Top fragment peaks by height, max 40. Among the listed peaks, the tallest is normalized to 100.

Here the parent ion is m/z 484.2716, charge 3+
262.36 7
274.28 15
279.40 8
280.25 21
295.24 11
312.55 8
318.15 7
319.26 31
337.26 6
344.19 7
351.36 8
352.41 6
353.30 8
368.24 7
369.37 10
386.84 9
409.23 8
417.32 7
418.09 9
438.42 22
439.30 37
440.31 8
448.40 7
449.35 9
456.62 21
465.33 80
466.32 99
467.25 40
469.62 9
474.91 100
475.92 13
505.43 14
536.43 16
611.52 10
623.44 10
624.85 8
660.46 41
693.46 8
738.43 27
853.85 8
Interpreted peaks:
466.32 b5
660.46 b14++
467.25 b5 isotope
280.25 a3
418.09 b9++
409.23 b9-H2O++
624.85 b13++
337.26 a4
Top hit: AVHGTNAALKEVGAL
Probability correct: 0.90
Alternative assignments: none
Modified residues: none | Calculated mass: 1449.7940 Da | Share of listed intensity explained: 30% | Bonds covered: 4 of 14 | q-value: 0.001 | Measured neutral mass: 1449.793 Da | Stretches of unproven order: A1-T5, N6-L9, K10-G13

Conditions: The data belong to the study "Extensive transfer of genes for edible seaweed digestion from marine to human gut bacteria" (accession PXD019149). Taxon: Bacteroides thetaiotaomicron. Bacteroides thetaiotaomicron strain 3731 was grown on seaweed-derived carrageenan or galactose as the sole carbon source, in triplicate. Soluble, secreted and membrane proteomes were enriched and analysed by LC-MS/MS to find proteins used in seaweed polysaccharide degradation. Digestion was done with trypsin. These spectra were measured on LTQ Orbitrap Classic. Fragment tolerance: 0.5 m/z.